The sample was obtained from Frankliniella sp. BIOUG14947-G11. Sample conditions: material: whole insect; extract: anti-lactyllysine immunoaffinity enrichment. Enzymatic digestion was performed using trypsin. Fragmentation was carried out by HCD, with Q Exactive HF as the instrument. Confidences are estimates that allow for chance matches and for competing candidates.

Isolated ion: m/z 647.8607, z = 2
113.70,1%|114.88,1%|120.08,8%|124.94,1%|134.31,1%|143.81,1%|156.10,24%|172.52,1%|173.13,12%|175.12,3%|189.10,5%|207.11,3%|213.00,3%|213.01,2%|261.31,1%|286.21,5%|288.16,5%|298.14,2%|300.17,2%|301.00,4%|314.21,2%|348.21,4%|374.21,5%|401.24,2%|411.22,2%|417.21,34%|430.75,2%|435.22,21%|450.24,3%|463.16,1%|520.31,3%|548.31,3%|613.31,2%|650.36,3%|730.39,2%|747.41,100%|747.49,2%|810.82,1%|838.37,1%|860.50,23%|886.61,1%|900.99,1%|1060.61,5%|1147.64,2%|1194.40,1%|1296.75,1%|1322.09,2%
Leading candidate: FSK[+72.0211]LPTVFQR [90%]
Formula: C61H95N15O16 | Mass error: -1.0 ppm | Share of listed intensity explained: 74% | From protein: acetyl-CoA C-acetyltransferase (LOC113211280, A0A6J1SVT5) | Stretches of unproven order: T6-V7, F8-Q9
Explained peaks:
- 175.12: y1
- 450.24: y3
- 650.36: y5
- 747.41: y6
- 374.21: y6++
- 860.50: y7
- 430.75: y7++
- 1060.61: y8
- 1147.64: y9
- 435.22: b3
- 548.31: b4
- 730.39: y6-NH3
- 417.21: b3-H2O
- 207.11: a2
- 520.31: a4
- 286.21: int K[+72.0211]L-CO
- 288.16: int SK[+72.0211]
- 314.21: int K[+72.0211]L
- 401.24: int SK[+72.0211]L
- 120.08: immonium F